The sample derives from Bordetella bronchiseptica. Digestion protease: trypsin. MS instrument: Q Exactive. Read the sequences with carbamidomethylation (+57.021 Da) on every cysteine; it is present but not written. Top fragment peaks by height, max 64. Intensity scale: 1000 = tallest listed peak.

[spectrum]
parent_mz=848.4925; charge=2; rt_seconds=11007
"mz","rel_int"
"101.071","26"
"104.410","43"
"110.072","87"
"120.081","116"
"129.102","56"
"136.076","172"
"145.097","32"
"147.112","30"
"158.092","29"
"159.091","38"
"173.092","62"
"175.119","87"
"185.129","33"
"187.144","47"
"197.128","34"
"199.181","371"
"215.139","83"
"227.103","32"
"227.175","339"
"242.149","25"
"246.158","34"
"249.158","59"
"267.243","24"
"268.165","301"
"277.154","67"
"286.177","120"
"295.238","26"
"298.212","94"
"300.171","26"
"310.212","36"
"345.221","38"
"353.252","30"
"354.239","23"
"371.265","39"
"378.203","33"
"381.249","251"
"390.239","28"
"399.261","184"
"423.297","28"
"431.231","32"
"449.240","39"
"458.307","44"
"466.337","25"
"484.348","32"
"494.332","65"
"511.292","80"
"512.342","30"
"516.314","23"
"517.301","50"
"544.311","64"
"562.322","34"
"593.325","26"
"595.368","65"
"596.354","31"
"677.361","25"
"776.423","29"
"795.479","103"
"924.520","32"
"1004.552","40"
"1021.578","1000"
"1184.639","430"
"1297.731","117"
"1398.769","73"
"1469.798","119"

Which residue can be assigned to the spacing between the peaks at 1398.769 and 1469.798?
Here the gap is 71.029, a match for alanine (A) with its residue mass of 71.037.

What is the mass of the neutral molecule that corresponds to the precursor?
In daltons, 1694.970, from (m/z − 1.00728) × 2.

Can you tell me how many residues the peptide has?
Its length is 15 residues.

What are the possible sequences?
LIATLYPESIHLVAR
Confidence: very strong

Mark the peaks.
H immonium at 110.072, Y immonium at 136.076, internal-AT-CO at 145.097, y1-NH3 at 158.092, internal-AT at 173.092, y1 at 175.119, internal-IA at 185.129, internal-TL-CO at 187.144, internal-TL-H2O at 197.128, a2 at 199.181, internal-TL at 215.139, internal-PE at 227.103, b2 at 227.175, y2 at 246.158, internal-LY-CO at 249.158, internal-IAT-H2O at 268.165, internal-LY at 277.154, internal-IAT at 286.177, b3 at 298.212, y3 at 345.221, a4 at 371.265, internal-TLY at 378.203, b4-H2O at 381.249, b4 at 399.261, internal-ATLY at 449.240, y4 at 458.307, a5 at 484.348, b5-H2O at 494.332, y9^2 at 511.292, b5 at 512.342, y5 at 595.368, internal-PESIHL at 677.361, y7 at 795.479, y8 at 924.520, y9-NH3 at 1004.552, y9 at 1021.578, y10 at 1184.639, y11 at 1297.731, y12 at 1398.769, y13 at 1469.798

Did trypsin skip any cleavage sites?
None present.